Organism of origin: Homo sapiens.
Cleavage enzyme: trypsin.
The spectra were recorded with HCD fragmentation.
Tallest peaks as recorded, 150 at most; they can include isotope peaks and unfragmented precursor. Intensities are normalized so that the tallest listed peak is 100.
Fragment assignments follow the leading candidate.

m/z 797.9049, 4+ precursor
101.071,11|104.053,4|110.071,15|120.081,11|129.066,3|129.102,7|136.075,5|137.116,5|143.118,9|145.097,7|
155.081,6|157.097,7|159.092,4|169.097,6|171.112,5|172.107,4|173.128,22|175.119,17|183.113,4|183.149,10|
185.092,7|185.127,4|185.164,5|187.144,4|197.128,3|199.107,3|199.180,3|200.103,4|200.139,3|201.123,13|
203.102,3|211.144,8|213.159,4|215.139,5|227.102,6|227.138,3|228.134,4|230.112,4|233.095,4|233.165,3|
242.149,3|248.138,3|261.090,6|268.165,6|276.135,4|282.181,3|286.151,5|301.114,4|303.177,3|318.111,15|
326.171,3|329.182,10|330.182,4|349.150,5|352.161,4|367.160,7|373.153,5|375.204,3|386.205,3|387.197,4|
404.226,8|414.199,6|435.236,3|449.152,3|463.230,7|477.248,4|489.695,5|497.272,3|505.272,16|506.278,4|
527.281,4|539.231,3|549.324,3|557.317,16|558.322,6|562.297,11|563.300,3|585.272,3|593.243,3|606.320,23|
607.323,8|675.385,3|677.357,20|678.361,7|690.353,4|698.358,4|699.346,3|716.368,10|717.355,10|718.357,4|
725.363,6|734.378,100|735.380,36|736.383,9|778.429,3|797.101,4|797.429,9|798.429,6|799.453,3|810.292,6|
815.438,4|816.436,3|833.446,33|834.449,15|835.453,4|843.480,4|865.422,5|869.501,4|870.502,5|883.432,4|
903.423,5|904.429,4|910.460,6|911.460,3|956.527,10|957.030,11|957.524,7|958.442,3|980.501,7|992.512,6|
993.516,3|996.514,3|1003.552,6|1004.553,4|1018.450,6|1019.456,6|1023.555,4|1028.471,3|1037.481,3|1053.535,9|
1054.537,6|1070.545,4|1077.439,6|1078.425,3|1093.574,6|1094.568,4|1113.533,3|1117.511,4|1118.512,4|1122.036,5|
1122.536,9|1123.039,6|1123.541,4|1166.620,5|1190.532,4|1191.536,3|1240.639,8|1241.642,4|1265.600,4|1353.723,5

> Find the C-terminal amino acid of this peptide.
It is arginine (R).

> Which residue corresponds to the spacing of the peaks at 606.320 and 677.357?
The gap comes to 71.037. The residue that fits is alanine (A), residue mass 71.037.

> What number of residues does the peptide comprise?
30 residues long.

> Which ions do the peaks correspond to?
[(101.071, "Q immonium"), (104.053, "M immonium"), (110.071, "H immonium"), (129.066, "internal GA"), (129.102, "internal VG-CO"), (136.075, "Y immonium"), (143.118, "internal AV-CO"), (157.097, "internal VG"), (169.097, "internal PA"), (171.112, "internal AV"), (175.119, "y1"), (183.149, "internal LP-CO"), (185.092, "internal TT-H2O"), (185.164, "internal VL-CO"), (187.144, "internal TL-CO"), (197.128, "internal TL-H2O"), (203.102, "internal TT"), (211.144, "internal LP"), (213.159, "internal VL"), (215.139, "internal TL"), (228.134, "internal VGA"), (230.112, "internal TQ"), (233.095, "a2"), (261.090, "b2"), (268.165, "internal PAV"), (276.135, "internal M[Oxidation]K"), (286.151, "y2-NH3"), (303.177, "y2"), (318.111, "b3"), (326.171, "internal PID"), (329.182, "internal GTLG"), (330.182, "internal GTLG+i"), (352.161, "internal DHV"), (387.197, "y3-NH3"), (404.226, "y3"), (463.230, "internal PIDH"), (489.695, "b9^2"), (505.272, "y4"), (506.278, "y4+i"), (539.231, "b10^2"), (562.297, "internal PIDHV"), (563.300, "internal PIDHV+i"), (593.243, "b5"), (606.320, "y5"), (607.323, "y5+i"), (677.357, "y6"), (678.361, "y6+i"), (716.368, "y7-H2O"), (717.355, "y7-NH3"), (718.357, "y7-NH3+i"), (725.363, "internal PIDHVY"), (734.378, "y7"), (735.380, "y7+i"), (736.383, "y7+2i"), (810.292, "b7"), (815.438, "y8-H2O"), (816.436, "y8-H2O+i"), (833.446, "y8"), (834.449, "y8+i"), (835.453, "y8+2i"), (1003.552, "y10"), (1004.553, "y10+i"), (1122.036, "b21^2"), (1122.536, "b21^2+i"), (1123.039, "b21^2+2i"), (1123.541, "b21^2+3i"), (1190.532, "b11"), (1191.536, "b11+i"), (1353.723, "y26-H2O^2")]

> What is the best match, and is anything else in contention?
MEGM[Oxidation]KGC[Carbamidomethyl]PAVLPIDHVYGTLGIVGATTTQR, probability 98%